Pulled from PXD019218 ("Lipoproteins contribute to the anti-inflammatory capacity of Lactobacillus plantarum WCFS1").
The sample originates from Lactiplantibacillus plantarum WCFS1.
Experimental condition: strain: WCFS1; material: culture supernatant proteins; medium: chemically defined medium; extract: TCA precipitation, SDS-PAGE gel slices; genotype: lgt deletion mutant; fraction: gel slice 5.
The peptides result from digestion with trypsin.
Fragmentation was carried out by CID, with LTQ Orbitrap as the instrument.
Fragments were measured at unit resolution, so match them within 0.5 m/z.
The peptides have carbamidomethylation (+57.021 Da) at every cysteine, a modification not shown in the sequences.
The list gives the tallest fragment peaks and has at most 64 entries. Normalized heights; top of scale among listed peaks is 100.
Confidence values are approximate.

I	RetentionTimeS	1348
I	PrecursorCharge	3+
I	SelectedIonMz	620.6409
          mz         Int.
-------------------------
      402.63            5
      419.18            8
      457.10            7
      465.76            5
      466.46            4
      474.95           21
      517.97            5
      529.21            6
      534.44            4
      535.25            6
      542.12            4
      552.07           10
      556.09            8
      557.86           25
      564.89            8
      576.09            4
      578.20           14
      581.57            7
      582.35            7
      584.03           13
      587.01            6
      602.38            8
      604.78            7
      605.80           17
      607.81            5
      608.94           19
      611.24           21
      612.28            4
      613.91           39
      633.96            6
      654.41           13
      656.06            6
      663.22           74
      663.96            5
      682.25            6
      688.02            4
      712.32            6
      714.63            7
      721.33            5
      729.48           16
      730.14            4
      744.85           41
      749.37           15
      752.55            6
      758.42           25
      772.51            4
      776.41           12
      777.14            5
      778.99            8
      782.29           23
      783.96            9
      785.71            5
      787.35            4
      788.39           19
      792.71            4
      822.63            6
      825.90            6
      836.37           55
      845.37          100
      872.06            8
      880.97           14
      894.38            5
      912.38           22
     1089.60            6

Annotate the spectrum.
845.37: y15++
663.22: y12++
836.37: y15-H2O++
744.85: y13++
613.91: y11++
912.38: y8
474.95: b9++
788.39: y14++
749.37: y7
578.20: y10++
880.97: y16++
654.41: y12-H2O++
556.09: b10++
872.06: y16-H2O++
419.18: y4
535.25: b5
721.33: b13++

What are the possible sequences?
VANSYVASRYGSWSNAK [0.99]

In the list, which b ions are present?
b5, b9, b10 and b13.

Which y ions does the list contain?
y4, y7, y8, y10, y11, y12, y13, y14, y15 and y16.

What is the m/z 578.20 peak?
Peak m/z 578.20 -> y10++: the last 10 residues (SRYGSWSNAK), charge 2+.